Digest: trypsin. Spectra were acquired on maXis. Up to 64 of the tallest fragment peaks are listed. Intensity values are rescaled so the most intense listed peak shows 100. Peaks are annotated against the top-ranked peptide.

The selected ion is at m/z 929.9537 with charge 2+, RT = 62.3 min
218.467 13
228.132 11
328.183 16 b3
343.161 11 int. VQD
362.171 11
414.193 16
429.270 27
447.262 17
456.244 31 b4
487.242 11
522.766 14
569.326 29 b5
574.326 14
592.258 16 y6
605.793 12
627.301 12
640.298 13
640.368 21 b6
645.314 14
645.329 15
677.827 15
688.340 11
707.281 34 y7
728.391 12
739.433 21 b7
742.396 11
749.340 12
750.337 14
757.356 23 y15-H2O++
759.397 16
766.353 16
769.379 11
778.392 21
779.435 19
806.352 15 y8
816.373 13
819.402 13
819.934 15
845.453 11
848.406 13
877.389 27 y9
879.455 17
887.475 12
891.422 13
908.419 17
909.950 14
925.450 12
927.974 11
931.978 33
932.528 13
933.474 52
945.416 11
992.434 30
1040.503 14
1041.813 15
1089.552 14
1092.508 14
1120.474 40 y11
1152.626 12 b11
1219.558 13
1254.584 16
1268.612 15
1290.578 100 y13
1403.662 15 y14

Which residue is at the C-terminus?
Lysine (K)

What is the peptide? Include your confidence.
- DLVQIAVQDAVDSEDGGK: 99%

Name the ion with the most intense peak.
The ion observed at m/z 1290.578 is y13. It represents the last 13 residues (AVQDAVDSEDGGK), charge 1+.

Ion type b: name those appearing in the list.
b3, b4, b5, b6, b7 and b11.

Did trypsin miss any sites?
No, none.